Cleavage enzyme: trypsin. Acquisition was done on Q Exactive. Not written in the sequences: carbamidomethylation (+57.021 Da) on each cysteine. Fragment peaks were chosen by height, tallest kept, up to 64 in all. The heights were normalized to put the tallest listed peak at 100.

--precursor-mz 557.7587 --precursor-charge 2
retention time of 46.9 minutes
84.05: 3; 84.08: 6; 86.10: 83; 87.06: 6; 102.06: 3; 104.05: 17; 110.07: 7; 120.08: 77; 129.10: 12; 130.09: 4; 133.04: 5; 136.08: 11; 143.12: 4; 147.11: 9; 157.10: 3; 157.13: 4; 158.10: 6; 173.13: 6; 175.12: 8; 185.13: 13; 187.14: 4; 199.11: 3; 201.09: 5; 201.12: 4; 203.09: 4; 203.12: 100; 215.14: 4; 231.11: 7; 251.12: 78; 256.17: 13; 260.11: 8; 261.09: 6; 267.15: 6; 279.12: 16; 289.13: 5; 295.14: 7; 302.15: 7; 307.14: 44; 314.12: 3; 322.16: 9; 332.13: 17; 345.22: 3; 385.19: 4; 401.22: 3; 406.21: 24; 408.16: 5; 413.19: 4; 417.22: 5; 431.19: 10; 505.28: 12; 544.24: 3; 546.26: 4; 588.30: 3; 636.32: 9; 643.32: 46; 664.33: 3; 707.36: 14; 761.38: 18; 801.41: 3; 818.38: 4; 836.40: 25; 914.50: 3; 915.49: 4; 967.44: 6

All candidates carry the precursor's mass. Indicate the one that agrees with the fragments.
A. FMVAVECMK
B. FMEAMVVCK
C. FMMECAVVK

FMEAMVVCK, candidate B.

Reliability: 99%
What each peak is: 84.05 -> imm(E-H2O) | 84.08 -> imm(K-NH3) | 102.06 -> imm(E) | 104.05 -> imm(M) | 120.08 -> imm(F) | 129.10 -> y1-H2O | 130.09 -> y1-NH3 | 133.04 -> imm(C(cam)) | 147.11 -> y1 | 201.09 -> int(EA) | 203.09 -> int(AM) | 231.11 -> int(MV) | 251.12 -> a2 | 260.11 -> int(VC) | 261.09 -> int(ME) | 279.12 -> b2 | 289.13 -> y2-H2O | 302.15 -> int(AMV) | 307.14 -> y2 | 314.12 -> int(MEA-H2O) | 332.13 -> int(MEA) | 401.22 -> int(AMVV) | 406.21 -> y3 | 408.16 -> b3 | 431.19 -> int(EAMV) | 505.28 -> y4 | 636.32 -> y5 | 707.36 -> y6 | 818.38 -> y7-H2O | 836.40 -> y7 | 967.44 -> y8
Probable second peptide in the scan: ITGTTNVNLIPENQR, 3+, precursor 557.30. Ions: 175.12 -> y1 | 215.14 -> b2 | 417.22 -> y3 | 546.26 -> y4 | 588.30 -> b6 | 643.32 -> y5 | 801.41 -> b8 | 914.50 -> b9